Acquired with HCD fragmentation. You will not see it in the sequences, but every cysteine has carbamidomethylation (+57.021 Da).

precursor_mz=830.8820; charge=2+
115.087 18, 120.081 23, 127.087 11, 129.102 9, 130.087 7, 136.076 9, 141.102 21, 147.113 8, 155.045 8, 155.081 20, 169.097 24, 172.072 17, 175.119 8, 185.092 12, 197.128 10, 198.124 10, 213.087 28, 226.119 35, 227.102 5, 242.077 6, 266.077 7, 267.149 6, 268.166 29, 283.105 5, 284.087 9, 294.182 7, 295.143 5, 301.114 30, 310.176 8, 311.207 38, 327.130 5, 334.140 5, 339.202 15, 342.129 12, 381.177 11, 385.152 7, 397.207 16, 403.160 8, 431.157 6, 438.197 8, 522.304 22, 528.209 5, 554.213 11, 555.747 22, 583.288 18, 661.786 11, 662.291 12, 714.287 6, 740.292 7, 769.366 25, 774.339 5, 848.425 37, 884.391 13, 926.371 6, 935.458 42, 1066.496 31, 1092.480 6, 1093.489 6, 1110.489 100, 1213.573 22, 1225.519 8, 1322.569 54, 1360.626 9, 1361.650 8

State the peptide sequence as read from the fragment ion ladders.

Charge 2+ and m/z 830.8820 put the neutral mass of the precursor at 1659.749 Da.

For the y series, read from the C-terminus and start from water plus a proton (19.018):
y1 147.113: +128.095 = K
y2 310.176: +163.063 = Y
y3 397.207: +87.031 = S
y4 583.288: +186.081 = W
y5 769.366: +186.078 = W
y6 884.391: +115.025 = D
y8 1110.489: +226.098 = a gap that may be E + P (this step gives no order)
y9 1225.519: +115.030 = D
y10 1322.569: +97.050 = P
Last y ion to MH+: 338.19 = a gap, not read here

Reading from the N-terminal end, the b series starts at a proton (1.007):
b(n) 268.166: +267.159 = a gap, not read here
b(n) 339.202: +71.036 = A

From these steps alone: <gap 267.159>APD<gap 226.098>DWWSYK.

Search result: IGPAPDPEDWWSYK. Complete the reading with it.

267.159 = IGP (calculated 267.158)
226.098 = PE (calculated 226.095)
Its calculated mass is 1659.757 Da, and the precursor gives 1659.749.

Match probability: 0.90
Annotation:
- 129.102: y1-H2O+
- 130.087: y1-NH3+
- 136.076: imm(Y)
- 147.113: y1+
- 226.119: int. GPA
- 268.166: b3+
- 310.176: y2+
- 311.207: a4+
- 339.202: b4+
- 342.129: int. DPE
- 381.177: int. PAPD
- 397.207: y3+
- 431.157: int. EDW
- 528.209: int. PEDW
- 555.747: y8++
- 583.288: y4+
- 661.786: y10++
- 662.291: y10++ isotope
- 714.287: int. PEDWW
- 740.292: int. PDPEDW
- 769.366: y5+
- 774.339: y13++
- 884.391: y6+
- 1092.480: y8-H2O+
- 1093.489: y8-H2O+ isotope
- 1110.489: y8+
- 1225.519: y9+
- 1322.569: y10+